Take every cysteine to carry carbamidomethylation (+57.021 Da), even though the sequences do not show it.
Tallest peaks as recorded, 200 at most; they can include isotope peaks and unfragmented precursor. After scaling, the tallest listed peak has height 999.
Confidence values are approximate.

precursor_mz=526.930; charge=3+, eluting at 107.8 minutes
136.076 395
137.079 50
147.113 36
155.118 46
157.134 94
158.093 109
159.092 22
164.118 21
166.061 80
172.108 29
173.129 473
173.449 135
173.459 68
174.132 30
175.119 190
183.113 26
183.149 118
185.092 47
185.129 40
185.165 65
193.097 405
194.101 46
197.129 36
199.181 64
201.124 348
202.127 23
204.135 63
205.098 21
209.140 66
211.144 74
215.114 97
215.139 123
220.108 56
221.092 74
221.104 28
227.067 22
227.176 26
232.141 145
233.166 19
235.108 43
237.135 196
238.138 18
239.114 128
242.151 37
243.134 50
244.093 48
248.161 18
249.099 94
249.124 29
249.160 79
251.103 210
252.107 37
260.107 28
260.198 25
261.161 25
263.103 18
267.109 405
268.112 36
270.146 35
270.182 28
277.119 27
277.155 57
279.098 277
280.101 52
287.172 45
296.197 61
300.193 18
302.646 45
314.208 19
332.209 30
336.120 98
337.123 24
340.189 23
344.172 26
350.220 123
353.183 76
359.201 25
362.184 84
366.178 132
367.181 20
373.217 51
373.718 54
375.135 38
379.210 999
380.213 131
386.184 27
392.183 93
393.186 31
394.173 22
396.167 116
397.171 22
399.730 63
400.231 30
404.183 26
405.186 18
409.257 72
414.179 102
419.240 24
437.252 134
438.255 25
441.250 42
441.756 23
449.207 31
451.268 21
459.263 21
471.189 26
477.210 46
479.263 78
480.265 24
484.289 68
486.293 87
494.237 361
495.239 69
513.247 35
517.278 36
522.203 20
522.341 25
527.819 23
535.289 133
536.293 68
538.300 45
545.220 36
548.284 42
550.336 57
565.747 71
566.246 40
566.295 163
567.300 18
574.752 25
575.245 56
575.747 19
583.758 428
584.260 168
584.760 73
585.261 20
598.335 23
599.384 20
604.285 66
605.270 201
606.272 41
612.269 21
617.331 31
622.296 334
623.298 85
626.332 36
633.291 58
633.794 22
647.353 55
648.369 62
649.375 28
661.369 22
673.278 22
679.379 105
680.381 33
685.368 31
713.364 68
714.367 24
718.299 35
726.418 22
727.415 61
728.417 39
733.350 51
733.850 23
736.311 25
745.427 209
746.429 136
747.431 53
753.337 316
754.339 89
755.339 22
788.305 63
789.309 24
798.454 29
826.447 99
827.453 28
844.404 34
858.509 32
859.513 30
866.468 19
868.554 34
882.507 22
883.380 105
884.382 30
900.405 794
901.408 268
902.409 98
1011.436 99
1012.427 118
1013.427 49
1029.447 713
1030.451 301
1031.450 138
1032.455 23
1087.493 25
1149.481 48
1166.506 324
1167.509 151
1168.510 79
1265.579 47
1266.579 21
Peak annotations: 175.119 [y(1)] | 232.141 [y(2)] | 379.210 [y(3)] | 494.237 [y(4)] | 622.296 [y(5)] | 753.337 [y(6)] | 900.405 [y(7)] | 1029.447 [y(8)] | 1166.506 [y(9)] | 583.758 [y(9)²⁺] | 1265.579 [y(10)] | 633.291 [y(10)²⁺] | 733.350 [y(12)²⁺] | 201.124 [b(2)] | 314.208 [b(3)] | 550.336 [b(5)] | 679.379 [b(6)] | 340.189 [b(6)²⁺] | 826.447 [b(7)] | 158.093 [y(1)-NH3] | 215.114 [y(2)-NH3] | 362.184 [y(3)-NH3] | 477.210 [y(4)-NH3] | 604.285 [y(5)-H2O] | 605.270 [y(5)-NH3] | 302.646 [y(5)-H2O²⁺] | 736.311 [y(6)-NH3] | 883.380 [y(7)-NH3] | 1011.436 [y(8)-H2O] | 1012.427 [y(8)-NH3] | 1149.481 [y(9)-NH3] | 574.752 [y(9)-H2O²⁺] | 575.245 [y(9)-NH3²⁺] | 183.113 [b(2)-H2O] | 296.197 [b(3)-H2O] | 661.369 [b(6)-H2O] | 173.129 [a(2)] | 522.341 [a(5)] | 798.454 [a(7)] | 205.098 [int FG] | 209.140 [int VH-CO] | 235.108 [int DF-CO] | 237.135 [int VH] | 239.114 [int HE-CO] | 244.093 [int QD] | 249.099 [int HE-H2O] | 249.124 [int EF-CO] | 260.107 [int MQ] | 263.103 [int DF] | 267.109 [int HE] | 277.119 [int EF] | 300.193 [int SLV] | 350.220 [int LVH] | 366.178 [int VHE] | 375.135 [int MQD] | 396.167 [int HEF-H2O] | 414.179 [int HEF] | 437.252 [int SLVH] | 479.263 [int LVHE] | 513.247 [int VHEF] | 522.203 [int FMQD] | 545.220 [int HEFM] | 174.132 [a(2) 13C] | 202.127 [b(2) 13C] | 238.138 [int VH 13C] | 268.112 [int HE 13C] | 367.181 [int VHE 13C] | 380.213 [y(3) 13C] | 397.171 [int HEF-H2O 13C] | 438.255 [int SLVH 13C] | 480.265 [int LVHE 13C] | 495.239 [y(4) 13C] | 575.747 [y(9)-NH3²⁺ 13C] | 584.260 [y(9)²⁺ 13C] | 584.760 [y(9)²⁺ 13C2] | 585.261 [y(9)²⁺ 13C3] | 606.272 [y(5)-NH3 13C] | 623.298 [y(5) 13C] | 633.794 [y(10)²⁺ 13C] | 680.381 [b(6) 13C] | 733.850 [y(12)²⁺ 13C] | 754.339 [y(6) 13C] | 755.339 [y(6) 13C2] | 827.453 [b(7) 13C] | 884.382 [y(7)-NH3 13C] | 901.408 [y(7) 13C] | 902.409 [y(7) 13C2] | 1013.427 [y(8)-NH3 13C] | 1030.451 [y(8) 13C] | 1031.450 [y(8) 13C2] | 1032.455 [y(8) 13C3] | 1167.509 [y(9) 13C] | 1168.510 [y(9) 13C2] | 1266.579 [y(10) 13C]
Candidate: LSLVHEFMQDFGR - 99%
Calculated monoisotopic mass: 1577.7660 Da; Protein match: Uncharacterized protein (HMPREF0397_0518, D5RBD3); Location: 77-89; Protein's organism: Fusobacterium nucleatum; Observed mass: 1577.768 Da

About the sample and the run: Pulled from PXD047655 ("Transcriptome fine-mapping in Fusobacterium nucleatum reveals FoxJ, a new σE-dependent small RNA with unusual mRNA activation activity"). Organism of origin: Fusobacterium nucleatum subsp. nucleatum ATCC 23726. Sample conditions: strain: ATCC 23726; material: cells; genome: NZ_CP028109.1. The protease here was trypsin. Instrument: Orbitrap Fusion, HCD.